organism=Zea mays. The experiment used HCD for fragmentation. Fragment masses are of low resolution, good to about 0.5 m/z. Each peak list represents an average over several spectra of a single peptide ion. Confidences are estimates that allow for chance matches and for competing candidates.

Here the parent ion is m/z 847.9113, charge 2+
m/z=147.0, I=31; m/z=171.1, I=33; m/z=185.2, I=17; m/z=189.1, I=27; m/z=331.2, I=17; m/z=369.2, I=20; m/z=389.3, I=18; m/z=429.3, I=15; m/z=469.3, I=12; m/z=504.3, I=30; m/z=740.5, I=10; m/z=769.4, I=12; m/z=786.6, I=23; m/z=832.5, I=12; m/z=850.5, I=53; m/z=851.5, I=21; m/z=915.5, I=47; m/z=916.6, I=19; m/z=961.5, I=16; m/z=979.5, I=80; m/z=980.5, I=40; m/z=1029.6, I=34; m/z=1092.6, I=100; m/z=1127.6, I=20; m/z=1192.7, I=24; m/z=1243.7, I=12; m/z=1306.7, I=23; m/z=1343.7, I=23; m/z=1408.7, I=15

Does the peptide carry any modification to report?
Yes. To report: oxidation on M11.

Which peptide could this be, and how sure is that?
STVTDVLEENM(ox)EAIK
Confidence: high

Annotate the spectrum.
y_1 at 147.0 | b_2-H2O at 171.1 | b_2 at 189.1 | y_3 at 331.2 | b_4 at 389.3 | b_5 at 504.3 | y_7-H2O at 832.5 | y_7 at 850.5 | y_7 iso1 at 851.5 | y_8-H2O at 961.5 | y_8 at 979.5 | y_8 iso1 at 980.5 | y_9 at 1092.6 | y_11 at 1306.7

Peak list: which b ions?
b2, b4 and b5.